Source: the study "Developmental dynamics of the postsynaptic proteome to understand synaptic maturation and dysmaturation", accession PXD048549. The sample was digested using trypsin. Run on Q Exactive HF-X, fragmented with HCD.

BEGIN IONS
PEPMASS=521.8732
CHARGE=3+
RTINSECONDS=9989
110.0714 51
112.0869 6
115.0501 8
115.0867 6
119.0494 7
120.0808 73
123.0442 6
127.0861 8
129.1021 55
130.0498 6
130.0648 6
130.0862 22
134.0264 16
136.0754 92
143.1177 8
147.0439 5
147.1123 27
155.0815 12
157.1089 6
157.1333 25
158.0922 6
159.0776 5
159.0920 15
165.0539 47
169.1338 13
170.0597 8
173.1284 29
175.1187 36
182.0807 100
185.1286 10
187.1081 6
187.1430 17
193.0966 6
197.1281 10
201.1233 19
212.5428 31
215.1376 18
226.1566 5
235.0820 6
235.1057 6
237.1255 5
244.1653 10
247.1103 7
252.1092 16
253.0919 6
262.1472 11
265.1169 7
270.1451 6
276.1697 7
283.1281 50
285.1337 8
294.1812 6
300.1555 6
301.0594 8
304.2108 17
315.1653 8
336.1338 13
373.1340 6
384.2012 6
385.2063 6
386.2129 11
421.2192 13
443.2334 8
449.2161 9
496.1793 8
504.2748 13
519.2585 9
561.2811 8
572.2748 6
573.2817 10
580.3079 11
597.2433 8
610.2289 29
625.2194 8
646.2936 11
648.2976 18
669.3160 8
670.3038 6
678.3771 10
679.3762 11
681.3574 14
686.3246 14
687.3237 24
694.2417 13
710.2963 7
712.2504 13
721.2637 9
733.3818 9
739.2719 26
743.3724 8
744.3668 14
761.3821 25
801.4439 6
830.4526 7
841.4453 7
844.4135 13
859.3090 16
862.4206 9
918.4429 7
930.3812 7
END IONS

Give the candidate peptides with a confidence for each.
NHDEESLEC[+58.0055]LC[+58.0055]R
How sure: 99%

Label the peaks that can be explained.
110.0714 → immonium H
112.0869 → immonium R-17
157.1089 → y1-18
158.0922 → y1-17
175.1187 → y1
235.0820 → b2-17
252.1092 → b2
336.1338 → y2
449.2161 → y3
496.1793 → b4
610.2289 → y4
625.2194 → b5
694.2417 → b6-18
712.2504 → b6
721.2637 → y5-18
739.2719 → y5

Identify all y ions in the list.
y1, y2, y3, y4 and y5.

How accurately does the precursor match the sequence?
The computed m/z is 521.8732; the error is therefore 0.0 ppm.

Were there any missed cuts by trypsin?
There are none.

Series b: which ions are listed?
b2, b4, b5 and b6.